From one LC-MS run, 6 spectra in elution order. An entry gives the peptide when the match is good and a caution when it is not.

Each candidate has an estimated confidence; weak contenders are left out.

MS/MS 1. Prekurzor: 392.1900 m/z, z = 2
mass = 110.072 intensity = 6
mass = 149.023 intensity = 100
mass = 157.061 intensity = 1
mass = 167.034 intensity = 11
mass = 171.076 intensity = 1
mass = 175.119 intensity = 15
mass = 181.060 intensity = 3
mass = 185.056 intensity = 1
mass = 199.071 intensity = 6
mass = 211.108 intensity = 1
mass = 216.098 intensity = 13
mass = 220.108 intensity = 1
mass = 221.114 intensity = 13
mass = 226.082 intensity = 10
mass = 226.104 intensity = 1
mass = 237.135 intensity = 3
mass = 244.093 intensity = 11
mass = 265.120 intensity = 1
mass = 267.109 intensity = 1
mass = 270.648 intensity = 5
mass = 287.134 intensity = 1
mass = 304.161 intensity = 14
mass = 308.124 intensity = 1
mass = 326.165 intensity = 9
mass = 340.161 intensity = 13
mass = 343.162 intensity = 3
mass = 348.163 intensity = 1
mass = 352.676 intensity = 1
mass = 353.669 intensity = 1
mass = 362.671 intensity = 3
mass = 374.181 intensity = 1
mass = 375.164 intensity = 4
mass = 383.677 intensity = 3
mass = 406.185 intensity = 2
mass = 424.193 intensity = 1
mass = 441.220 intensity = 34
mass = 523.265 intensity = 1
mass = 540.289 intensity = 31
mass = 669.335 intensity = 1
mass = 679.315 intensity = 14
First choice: NEVHER (confident, 99%)
Source protein: Carbonyl reductase [NADPH] 3 (CBR3, O75828)
Precursor neutral mass: 782.365 Da
Matched peaks: y1 = 175.119; y2 = 304.161; y3 = 441.220; y4 = 540.289; y4^2+ = 270.648; y5 = 669.335; b2 = 244.093; b3 = 343.162; y2-17 = 287.134; y3-17 = 424.193; y4-17 = 523.265; y5-18^2+ = 326.165; b2-18 = 226.082; a2 = 216.098; precursor-17^2+ = 383.677; internal VH = 237.135; internal HE = 267.109; immonium H = 110.072

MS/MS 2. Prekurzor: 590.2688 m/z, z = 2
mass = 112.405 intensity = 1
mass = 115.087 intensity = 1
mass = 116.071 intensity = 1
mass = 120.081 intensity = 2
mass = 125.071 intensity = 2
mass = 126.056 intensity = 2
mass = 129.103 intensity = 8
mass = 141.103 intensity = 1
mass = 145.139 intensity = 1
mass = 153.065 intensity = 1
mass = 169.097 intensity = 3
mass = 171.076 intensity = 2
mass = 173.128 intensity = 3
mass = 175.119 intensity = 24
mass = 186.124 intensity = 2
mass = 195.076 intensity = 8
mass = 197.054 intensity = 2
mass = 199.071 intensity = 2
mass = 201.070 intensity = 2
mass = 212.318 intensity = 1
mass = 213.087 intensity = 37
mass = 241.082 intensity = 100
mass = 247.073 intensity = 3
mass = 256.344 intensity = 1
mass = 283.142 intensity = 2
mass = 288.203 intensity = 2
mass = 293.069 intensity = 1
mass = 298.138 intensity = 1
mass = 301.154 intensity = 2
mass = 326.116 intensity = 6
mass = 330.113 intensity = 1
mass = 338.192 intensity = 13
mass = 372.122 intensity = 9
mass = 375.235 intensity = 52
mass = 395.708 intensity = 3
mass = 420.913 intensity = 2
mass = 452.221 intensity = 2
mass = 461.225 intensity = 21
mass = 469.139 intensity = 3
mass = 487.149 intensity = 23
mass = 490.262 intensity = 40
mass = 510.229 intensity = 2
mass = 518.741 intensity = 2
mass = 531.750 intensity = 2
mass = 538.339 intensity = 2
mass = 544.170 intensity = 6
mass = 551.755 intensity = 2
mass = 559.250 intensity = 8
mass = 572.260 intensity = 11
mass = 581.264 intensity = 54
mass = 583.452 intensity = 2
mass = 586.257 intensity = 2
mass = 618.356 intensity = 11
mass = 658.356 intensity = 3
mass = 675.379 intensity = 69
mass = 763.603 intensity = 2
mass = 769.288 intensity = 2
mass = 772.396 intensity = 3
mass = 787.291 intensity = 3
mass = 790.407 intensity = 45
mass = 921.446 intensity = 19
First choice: [Acetyl]-TDMDGKDSIR (confident, 99%)
Source protein: Carbonyl reductase [NADPH] 3 (CBR3, O75828)
Precursor neutral mass: 1178.523 Da
Matched peaks: y1 = 175.119; y2 = 288.203; y3 = 375.235; y4 = 490.262; y5 = 618.356; y6 = 675.379; y6^2+ = 338.192; y7 = 790.407; y7^2+ = 395.708; y8 = 921.446; y8^2+ = 461.225; y9^2+ = 518.741; y6-17 = 658.356; y7-18 = 772.396; y8-18^2+ = 452.221; y9-17^2+ = 510.229; b2-18 = 241.082; b3-18 = 372.122; b4-18 = 487.149; b5-18 = 544.170; b7-18 = 787.291; a1 = 116.071; precursor-18^2+ = 581.264; internal GK = 186.124; internal DM = 247.073

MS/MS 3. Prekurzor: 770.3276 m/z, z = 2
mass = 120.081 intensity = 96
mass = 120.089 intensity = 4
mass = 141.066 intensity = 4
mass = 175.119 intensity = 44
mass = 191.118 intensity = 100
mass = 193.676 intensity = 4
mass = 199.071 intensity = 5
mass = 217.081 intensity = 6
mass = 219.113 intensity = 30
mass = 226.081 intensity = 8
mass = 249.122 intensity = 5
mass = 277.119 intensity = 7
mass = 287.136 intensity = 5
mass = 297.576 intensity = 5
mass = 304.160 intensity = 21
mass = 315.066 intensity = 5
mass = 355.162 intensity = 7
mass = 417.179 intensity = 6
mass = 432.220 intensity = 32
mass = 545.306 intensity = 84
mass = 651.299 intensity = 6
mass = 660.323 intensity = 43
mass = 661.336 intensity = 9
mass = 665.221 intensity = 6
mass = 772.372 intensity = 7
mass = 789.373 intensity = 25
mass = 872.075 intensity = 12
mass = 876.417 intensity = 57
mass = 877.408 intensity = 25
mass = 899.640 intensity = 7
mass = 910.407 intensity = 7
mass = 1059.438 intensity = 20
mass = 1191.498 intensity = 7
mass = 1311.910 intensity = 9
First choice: [Acetyl]-AFENC[Carbamidomethyl]SEDLQER (probable, 90%)
Source protein: Carbonyl reductase [NADPH] 3 (CBR3, O75828)
Precursor neutral mass: 1538.641 Da
Matched peaks: y1 = 175.119; y2 = 304.160; y3 = 432.220; y4 = 545.306; y5 = 660.323; y6 = 789.373; y7 = 876.417; y2-17 = 287.136; internal SE-18 = 199.071; internal SE = 217.081; internal FE-28 = 249.122; internal FE = 277.119; immonium F = 120.081

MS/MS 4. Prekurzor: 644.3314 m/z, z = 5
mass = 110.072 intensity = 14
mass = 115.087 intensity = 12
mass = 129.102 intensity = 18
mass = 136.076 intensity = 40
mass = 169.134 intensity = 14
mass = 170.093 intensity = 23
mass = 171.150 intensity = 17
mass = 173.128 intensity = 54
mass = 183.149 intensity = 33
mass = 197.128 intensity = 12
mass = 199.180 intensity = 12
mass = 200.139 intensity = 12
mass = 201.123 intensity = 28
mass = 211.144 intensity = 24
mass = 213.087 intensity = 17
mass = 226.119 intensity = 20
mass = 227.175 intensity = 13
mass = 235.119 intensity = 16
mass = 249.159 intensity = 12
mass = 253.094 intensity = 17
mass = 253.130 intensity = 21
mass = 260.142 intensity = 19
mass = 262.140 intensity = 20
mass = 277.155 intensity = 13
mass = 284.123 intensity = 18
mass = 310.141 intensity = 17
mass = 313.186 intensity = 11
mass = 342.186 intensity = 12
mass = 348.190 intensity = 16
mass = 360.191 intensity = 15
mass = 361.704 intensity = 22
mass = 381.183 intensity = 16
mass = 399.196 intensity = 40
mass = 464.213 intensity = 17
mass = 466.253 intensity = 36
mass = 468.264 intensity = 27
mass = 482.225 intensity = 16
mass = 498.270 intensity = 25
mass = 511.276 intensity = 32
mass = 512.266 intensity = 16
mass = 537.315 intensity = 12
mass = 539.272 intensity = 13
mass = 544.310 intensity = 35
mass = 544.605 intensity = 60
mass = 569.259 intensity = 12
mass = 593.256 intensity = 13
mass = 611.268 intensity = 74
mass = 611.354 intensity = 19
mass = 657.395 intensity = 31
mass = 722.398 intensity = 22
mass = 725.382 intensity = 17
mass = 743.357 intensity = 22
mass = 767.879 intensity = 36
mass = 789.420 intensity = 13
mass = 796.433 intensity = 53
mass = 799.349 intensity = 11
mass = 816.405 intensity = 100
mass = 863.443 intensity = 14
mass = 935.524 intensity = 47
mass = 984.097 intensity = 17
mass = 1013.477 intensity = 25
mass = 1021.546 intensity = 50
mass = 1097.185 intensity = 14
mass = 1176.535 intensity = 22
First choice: TVEEGAETPVYLALLPPDATEPQGQLVHDK (probable, 90%)
Source protein: Carbonyl reductase [NADPH] 3 (CBR3, O75828)
Precursor neutral mass: 3216.621 Da
Matched peaks: y2 = 262.140; y3 = 399.196; y4 = 498.270; y5 = 611.354; y7 = 796.433; y9 = 1021.546; y9^2+ = 511.276; y14^2+ = 767.879; y15^2+ = 816.405; y15^3+ = 544.605; b2 = 201.123; b10 = 1013.477; b11 = 1176.535; y1-18 = 129.102; y3-18 = 381.183; b6-18 = 569.259; b8-18 = 799.349; a2 = 173.128; internal PV-28 = 169.134; internal LP-28 = 183.149; internal PV = 197.128; internal LL-28 = 199.180; internal LP = 211.144; internal PD = 213.087; internal PQ = 226.119; internal LL = 227.175; internal YL-28 = 249.159; internal HD = 253.094; internal YL = 277.155; internal PDA = 284.123; internal PPD = 310.141; internal YLA = 348.190; internal PVY = 360.191; internal PPDAT = 482.225; internal PVYLA = 544.310; internal PPDATE = 611.268; internal PVYLAL = 657.395; immonium H = 110.072; immonium Y = 136.076

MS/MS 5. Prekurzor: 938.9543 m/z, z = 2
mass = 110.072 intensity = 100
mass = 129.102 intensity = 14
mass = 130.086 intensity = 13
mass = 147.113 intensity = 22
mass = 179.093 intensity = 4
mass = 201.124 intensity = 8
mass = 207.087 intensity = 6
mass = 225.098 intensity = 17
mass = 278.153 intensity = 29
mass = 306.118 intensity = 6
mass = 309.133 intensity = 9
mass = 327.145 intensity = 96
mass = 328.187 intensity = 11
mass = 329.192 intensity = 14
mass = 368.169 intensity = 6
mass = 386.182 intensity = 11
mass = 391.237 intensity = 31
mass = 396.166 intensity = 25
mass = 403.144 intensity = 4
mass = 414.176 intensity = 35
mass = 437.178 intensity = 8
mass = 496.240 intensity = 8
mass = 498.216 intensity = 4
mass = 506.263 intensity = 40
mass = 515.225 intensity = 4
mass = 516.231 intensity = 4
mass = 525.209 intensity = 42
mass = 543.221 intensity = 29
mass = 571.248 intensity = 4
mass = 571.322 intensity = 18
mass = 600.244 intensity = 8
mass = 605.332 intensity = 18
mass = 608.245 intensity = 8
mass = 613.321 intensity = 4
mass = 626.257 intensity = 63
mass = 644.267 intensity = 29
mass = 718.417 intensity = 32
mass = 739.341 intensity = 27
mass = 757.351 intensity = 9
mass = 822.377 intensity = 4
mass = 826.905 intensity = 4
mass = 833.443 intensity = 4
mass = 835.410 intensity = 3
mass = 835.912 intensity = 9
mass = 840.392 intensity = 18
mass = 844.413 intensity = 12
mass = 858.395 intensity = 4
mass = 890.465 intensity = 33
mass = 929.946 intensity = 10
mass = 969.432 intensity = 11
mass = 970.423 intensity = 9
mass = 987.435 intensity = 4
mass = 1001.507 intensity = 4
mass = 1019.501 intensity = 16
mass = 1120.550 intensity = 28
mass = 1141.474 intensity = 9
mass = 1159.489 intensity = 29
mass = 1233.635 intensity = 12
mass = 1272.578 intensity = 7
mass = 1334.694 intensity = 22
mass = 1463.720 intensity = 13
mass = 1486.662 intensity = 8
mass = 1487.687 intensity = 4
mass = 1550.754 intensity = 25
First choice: [Acetyl]-FHSETLTEGDLVDLMK (confident, 99%)
Source protein: Carbonyl reductase [NADPH] 3 (CBR3, O75828)
Precursor neutral mass: 1875.894 Da
Matched peaks: y1 = 147.113; y2 = 278.153; y3 = 391.237; y4 = 506.263; y5 = 605.332; y6 = 718.417; y7 = 833.443; y8 = 890.465; y9 = 1019.501; y10 = 1120.550; y11 = 1233.635; y12 = 1334.694; y13 = 1463.720; y14 = 1550.754; y15^2+ = 844.413; b2 = 327.145; b3 = 414.176; b4 = 543.221; b5 = 644.267; b6 = 757.351; b7 = 858.395; b8 = 987.435; b10 = 1159.489; b11 = 1272.578; b13 = 1486.662; y1-18 = 129.102; y1-17 = 130.086; y15-18^2+ = 835.410; b2-18 = 309.133; b3-18 = 396.166; b4-18 = 525.209; b5-18 = 626.257; b6-18 = 739.341; b7-18 = 840.392; b8-18 = 969.432; b10-18 = 1141.474; b10-18^2+ = 571.248; a3 = 386.182; a4 = 515.225; precursor-18^2+ = 929.946; internal HS-18 = 207.087; internal HS = 225.098; internal DLV = 328.187; internal TEGD = 403.144; immonium H = 110.072

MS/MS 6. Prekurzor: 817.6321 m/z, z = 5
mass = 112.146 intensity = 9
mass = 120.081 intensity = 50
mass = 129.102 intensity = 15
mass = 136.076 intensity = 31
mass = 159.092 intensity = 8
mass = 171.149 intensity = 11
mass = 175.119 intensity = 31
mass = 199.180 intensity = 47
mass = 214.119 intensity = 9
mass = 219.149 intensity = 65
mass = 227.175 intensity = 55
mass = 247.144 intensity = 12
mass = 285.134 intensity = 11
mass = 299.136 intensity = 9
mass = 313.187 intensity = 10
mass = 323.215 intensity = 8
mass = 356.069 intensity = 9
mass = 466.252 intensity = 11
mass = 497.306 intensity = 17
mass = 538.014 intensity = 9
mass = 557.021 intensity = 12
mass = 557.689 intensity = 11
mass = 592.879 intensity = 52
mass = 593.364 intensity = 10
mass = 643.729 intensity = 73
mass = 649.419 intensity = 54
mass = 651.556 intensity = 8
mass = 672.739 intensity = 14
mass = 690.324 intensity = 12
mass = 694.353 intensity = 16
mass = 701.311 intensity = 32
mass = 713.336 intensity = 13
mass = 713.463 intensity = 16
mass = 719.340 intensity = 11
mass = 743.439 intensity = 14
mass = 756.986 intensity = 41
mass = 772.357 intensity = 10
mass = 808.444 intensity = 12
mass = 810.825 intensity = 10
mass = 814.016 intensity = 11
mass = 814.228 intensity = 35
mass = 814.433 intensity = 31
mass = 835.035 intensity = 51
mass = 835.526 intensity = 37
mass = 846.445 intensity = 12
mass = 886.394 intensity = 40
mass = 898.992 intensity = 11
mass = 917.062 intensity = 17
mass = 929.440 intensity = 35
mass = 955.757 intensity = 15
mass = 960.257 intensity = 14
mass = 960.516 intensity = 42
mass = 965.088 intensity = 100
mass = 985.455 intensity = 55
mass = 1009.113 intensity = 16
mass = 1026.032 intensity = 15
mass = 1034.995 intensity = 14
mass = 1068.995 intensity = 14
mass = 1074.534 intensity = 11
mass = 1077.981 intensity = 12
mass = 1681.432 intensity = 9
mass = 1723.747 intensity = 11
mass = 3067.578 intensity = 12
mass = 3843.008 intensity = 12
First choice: FVEDTKN[Deamidated]EVHEREGWPNSPYGVSKLGVTVLSRILAR (possible, 50%) or FVEDTKNEVHEREGWPNSPYGVSKLGVTVLSRILAR selected as M+1 (unlikely, 25%) or FVEDTKNEVHEREGWPN[Deamidated]SPYGVSKLGVTVLSRILAR (unlikely, 10%)
Source protein: Carbonyl reductase [NADPH] 3 (CBR3, O75828)
Precursor neutral mass: 4083.124 Da
Matched peaks for the leading candidate: y1 = 175.119; y11^2+ = 592.879; y12^2+ = 649.419; y13^2+ = 713.463; y14^2+ = 756.986; y15^3+ = 538.014; y16^2+ = 835.035; y16^3+ = 557.021; y18^2+ = 965.088; y18^3+ = 643.729; y19^3+ = 672.739; b2 = 247.144; b15^2+ = 929.440; b17^3+ = 690.324; b18^3+ = 719.340; a2 = 219.149; precursor-18^5+ = 814.016; precursor-17^5+ = 814.228; internal IL-28 = 199.180; internal IL = 227.175; internal PNS = 299.136; immonium F = 120.081; immonium Y = 136.076; immonium W = 159.092; precursor-17^5+ 13C = 814.433

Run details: Sample source (organism): Homo sapiens. Peptides were produced with trypsin as the protease. How were the ions fragmented? By HCD.